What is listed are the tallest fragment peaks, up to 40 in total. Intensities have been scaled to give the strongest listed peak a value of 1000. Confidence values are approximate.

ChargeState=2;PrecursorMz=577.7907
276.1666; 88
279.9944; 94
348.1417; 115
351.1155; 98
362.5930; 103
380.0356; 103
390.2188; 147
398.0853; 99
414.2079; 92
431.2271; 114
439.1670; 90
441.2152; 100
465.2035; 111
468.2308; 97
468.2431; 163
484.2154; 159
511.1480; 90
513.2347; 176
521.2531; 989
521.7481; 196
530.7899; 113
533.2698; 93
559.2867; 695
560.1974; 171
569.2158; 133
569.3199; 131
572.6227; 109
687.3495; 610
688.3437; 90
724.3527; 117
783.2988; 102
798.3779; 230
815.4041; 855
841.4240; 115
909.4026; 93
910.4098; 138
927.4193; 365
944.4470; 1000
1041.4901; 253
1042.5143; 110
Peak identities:
  414.21 y3-NH3
  431.23 y3
  468.24 b4
  513.23 int QQQQ
  521.25 y8²⁺
  559.29 y4
  687.35 y5
  724.35 b6
  798.38 y6-NH3
  815.40 y6
  927.42 y7-NH3
  944.45 y7
  1041.49 y8
Putative peptide: LPEQQQQQR (very high, 99%)
PTMs: none | Calculated monoisotopic mass: 1153.5840 Da | Precursor mass error: -14.8 ppm | Matched intensity: 65% | Backbone bonds with an ion: 6 of 8 | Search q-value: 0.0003 | Neutral mass: 1153.567 Da

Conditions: Sample details: organism: Macaca fascicularis; material: sperm. enzyme=trypsin. Which instrument? timsTOF Pro.